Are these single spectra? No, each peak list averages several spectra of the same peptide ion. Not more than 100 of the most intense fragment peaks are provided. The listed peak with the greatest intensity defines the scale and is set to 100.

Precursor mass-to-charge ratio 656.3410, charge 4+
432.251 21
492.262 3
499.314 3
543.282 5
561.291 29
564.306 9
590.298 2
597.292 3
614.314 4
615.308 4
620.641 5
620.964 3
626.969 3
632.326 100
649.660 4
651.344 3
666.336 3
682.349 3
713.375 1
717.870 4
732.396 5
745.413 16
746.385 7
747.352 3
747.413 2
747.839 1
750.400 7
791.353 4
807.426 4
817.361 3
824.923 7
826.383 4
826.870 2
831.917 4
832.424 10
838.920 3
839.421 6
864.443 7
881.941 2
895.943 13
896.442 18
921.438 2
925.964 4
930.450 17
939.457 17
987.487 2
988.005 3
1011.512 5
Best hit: LLAHESVGGFLTHAGWNSIAEGLSR
Conf.: near certain
Modified residues: none
Molecular formula: C117H180N34O35
Matched intensity: 75%
Bonds covered: 12 of 24
Order not shown by the fragments: L1-E5, L11-W16, G22-R25
Fragment annotation:
432.25 → y4
543.28 → y5-H2O
561.29 → y5
564.31 → b5
614.31 → y6-H2O
615.31 → y6-NH3
632.33 → y6
651.34 → b6
732.40 → b7-H2O
745.41 → y7
750.40 → b7
807.43 → b8
838.92 → b16++
864.44 → b9
895.94 → b17++
896.44 → b17++ iso1
930.45 → b18-H2O++
939.46 → b18++
987.49 → b19-NH3++
988.01 → b19-NH3++ iso1
1011.51 → b10

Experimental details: The sample under study is from Zea mays. Acquired with CID fragmentation.